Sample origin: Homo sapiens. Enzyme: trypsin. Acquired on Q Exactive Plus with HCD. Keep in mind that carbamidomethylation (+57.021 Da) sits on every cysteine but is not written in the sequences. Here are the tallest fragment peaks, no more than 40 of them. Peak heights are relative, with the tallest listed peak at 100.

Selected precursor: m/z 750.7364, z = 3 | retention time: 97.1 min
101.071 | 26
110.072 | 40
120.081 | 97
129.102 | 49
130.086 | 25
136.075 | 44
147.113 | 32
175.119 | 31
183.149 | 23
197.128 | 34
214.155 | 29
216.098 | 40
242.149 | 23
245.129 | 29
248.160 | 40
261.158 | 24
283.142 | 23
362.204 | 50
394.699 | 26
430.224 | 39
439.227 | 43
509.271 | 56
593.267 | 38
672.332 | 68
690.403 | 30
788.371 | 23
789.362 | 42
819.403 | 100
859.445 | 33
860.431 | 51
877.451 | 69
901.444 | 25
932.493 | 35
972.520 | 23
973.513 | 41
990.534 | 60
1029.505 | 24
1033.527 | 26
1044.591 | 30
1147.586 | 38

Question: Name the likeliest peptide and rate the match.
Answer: {"QLGSHSPVALLNTLFYFNTK": "99%"}

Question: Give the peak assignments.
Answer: [(147.113, "y1"), (248.160, "y2"), (362.204, "y3"), (509.271, "y4"), (672.332, "y5"), (819.403, "y6"), (932.493, "y7"), (1033.527, "y8"), (1147.586, "y9"), (242.149, "b2"), (877.451, "b9"), (439.227, "b9++"), (990.534, "b10"), (129.102, "y1-H2O"), (130.086, "y1-NH3"), (593.267, "b6-NH3"), (859.445, "b9-H2O"), (860.431, "b9-NH3"), (430.224, "b9-H2O++"), (972.520, "b10-H2O"), (973.513, "b10-NH3"), (101.071, "a1"), (214.155, "a2"), (197.128, "int PV"), (216.098, "int NT"), (261.158, "int LF"), (110.072, "immonium H"), (120.081, "immonium F"), (136.075, "immonium Y")]

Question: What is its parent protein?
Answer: Zinc finger MYM-type protein 2 (ZMYM2, Q9UBW7), residues 1206 to 1225.